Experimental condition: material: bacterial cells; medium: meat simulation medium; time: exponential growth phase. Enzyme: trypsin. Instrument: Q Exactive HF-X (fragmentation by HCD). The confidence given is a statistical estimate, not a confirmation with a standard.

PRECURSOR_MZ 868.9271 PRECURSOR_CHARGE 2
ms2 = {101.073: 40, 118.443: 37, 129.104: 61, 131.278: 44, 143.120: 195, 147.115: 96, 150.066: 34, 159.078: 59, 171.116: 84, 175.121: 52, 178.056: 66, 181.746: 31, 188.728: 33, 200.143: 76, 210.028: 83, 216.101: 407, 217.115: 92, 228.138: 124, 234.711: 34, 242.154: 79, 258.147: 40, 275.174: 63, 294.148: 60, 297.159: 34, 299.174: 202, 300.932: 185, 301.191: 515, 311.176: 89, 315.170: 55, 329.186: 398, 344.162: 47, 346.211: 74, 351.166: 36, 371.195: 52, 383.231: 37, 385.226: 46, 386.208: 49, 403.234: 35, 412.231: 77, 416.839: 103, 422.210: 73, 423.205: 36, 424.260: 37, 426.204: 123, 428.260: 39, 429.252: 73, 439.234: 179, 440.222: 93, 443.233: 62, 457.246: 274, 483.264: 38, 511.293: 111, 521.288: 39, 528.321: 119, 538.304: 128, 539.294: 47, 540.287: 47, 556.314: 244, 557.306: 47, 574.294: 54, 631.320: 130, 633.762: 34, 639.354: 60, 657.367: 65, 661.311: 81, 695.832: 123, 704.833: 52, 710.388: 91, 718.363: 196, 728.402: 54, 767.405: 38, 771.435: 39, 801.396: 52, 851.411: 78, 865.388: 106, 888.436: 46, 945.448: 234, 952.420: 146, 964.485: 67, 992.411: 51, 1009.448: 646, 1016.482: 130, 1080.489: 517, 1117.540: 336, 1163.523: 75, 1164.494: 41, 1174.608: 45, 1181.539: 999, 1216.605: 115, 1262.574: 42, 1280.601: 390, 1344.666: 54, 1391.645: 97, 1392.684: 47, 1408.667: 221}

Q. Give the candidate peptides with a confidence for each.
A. SAGIQVTAGSM(+15.99)SGGNQQK
Confidence: 99%

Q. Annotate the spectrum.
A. 147.115 y1 +K | 275.174 y2 +Q | 403.234 y3 +Q | 574.294 y5 +GN | 631.320 y6 +G | 718.363 y7 +S | 865.388 y8 +M(+15.99) | 952.420 y9 +S | 1009.448 y10 +G | 1080.489 y11 +A | 1181.539 y12 +T | 1280.601 y13 +V | 1408.667 y14 +Q | 704.833 y14++ | 159.078 b2 +SA | 216.101 b3 +G | 329.186 b4 +I | 457.246 b5 +Q | 556.314 b6 +V | 657.367 b7 +T | 728.402 b8 +A | 129.104 y1-H2O | 258.147 y2-NH3 | 385.226 y3-H2O | 386.208 y3-NH3 | 801.396 y8-CH4SO | 945.448 y10-CH4SO | 992.411 y10-NH3 | 1016.482 y11-CH4SO | 1117.540 y12-CH4SO | 1163.523 y12-H2O | 1164.494 y12-NH3 | 1216.605 y13-CH4SO | 1262.574 y13-H2O | 1344.666 y14-CH4SO | 1391.645 y14-NH3 | 695.832 y14-H2O++ | 311.176 b4-H2O | 439.234 b5-H2O | 440.222 b5-NH3 | 538.304 b6-H2O | 539.294 b6-NH3 | 639.354 b7-H2O | 710.388 b8-H2O | 767.405 b9-H2O | 301.191 a4 | 429.252 a5 | 528.321 a6 | 143.120 int(GI-CO) | 171.116 int(GI) | 200.143 int(QV-CO) | 228.138 int(QV) | 242.154 int(IQ) | 299.174 int(GIQ) | 101.073 immonium Q

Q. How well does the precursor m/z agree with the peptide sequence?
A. Computed m/z 868.9152, giving +13.7 ppm error.

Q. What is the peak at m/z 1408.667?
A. The ion y14 gives the peak at m/z 1408.667; it corresponds to the last 14 residues (QVTAGSMSGGNQQK), charge 1+.

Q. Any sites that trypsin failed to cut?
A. No missed sites.

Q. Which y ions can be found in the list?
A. y1, y2, y3, y5, y6, y7, y8, y9, y10, y11, y12, y13 and y14.